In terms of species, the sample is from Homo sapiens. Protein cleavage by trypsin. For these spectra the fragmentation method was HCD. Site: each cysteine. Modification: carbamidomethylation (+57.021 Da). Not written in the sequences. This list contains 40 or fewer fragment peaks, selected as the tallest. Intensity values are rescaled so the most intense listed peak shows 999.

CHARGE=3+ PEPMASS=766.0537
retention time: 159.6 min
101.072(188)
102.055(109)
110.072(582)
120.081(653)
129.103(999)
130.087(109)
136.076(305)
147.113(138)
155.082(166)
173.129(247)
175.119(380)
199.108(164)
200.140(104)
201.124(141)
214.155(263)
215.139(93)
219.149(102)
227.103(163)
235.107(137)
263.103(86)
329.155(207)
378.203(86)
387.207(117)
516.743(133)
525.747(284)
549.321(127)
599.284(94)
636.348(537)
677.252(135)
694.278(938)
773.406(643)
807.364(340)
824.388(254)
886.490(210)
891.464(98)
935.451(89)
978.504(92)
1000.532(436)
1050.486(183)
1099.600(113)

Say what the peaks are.
y1 175.119, y5 636.348, y6 773.406, y6^2+ 387.207, y7 886.490, y8 1000.532, y9 1099.600, b3 329.155, b6 694.278, b7 807.364, b8 935.451, b9 1050.486, b9^2+ 525.747, b10^2+ 599.284, y6-H2O^2+ 378.203, b6-NH3 677.252, b9-H2O^2+ 516.743, int SF 235.107, int DF 263.103, imm(Q) 101.072, imm(H) 110.072, imm(F) 120.081, imm(Y) 136.076

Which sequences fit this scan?
RGDSYDLKDFVNLHSFQVR, confident, 99%